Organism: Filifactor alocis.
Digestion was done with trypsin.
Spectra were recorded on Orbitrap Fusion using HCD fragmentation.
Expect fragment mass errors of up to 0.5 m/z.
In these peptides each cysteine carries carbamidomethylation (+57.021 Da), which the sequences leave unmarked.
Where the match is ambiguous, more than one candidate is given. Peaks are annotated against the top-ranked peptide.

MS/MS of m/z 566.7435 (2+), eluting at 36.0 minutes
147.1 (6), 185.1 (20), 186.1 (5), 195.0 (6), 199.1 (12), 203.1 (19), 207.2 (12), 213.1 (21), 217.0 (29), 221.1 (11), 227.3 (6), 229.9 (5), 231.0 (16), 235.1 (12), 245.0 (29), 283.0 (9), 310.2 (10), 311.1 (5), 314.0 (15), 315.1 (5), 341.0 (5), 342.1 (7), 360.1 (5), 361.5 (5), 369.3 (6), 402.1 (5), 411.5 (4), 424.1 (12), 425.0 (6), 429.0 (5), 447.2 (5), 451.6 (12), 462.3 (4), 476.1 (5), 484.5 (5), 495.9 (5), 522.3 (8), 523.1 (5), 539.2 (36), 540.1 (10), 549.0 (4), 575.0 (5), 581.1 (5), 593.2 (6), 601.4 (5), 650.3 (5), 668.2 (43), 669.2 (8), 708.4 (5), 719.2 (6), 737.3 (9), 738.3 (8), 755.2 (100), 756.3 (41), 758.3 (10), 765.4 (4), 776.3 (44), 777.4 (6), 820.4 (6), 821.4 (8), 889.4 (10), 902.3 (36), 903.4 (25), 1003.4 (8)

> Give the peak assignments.
y_1 (147.1), y_2 (310.2), y_3 (424.1), y_4 (539.2), y_5 (668.2), y_6 (755.2), y_7 (902.3), y_7(2+) (451.6), y_8 (1003.4), b_2 (231.0), y_5-18 (650.3), y_6-18 (737.3), b_2-18 (213.1), b_3-18 (360.1), b_4-18 (447.2), a_2 (203.1), y_4 13C (540.1), y_5 13C (669.2), y_6 13C (756.3), y_7 13C (903.4)

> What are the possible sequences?
ETFSEDNYK
Conf.: 0.99

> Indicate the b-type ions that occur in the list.
b2.

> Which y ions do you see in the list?
y1, y2, y3, y4, y5, y6, y7 and y8.

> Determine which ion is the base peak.
The m/z 755.2 peak is y_6, meaning the last 6 residues (SEDNYK), charge 1+.

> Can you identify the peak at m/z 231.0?
The ion at m/z 231.0 is b_2, corresponding to the first 2 residues (ET), charge 1+.